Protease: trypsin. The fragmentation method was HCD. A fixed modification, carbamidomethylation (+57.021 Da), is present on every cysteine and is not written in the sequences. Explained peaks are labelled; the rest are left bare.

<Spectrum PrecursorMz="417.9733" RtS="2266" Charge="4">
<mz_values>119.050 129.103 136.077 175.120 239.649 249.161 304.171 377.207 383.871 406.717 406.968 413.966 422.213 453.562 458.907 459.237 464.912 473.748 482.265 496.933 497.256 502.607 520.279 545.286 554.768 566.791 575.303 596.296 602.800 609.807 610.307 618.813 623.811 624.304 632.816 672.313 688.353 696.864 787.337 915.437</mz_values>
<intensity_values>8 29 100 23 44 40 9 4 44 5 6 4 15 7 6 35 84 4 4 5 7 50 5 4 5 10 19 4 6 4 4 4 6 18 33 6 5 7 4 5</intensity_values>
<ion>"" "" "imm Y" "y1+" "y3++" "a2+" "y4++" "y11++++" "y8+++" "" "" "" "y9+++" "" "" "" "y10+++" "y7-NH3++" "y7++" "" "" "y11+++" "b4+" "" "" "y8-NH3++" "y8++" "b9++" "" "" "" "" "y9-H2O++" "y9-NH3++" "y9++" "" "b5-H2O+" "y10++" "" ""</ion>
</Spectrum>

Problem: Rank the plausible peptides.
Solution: YLKDWAREEFRR
Certainty: 99%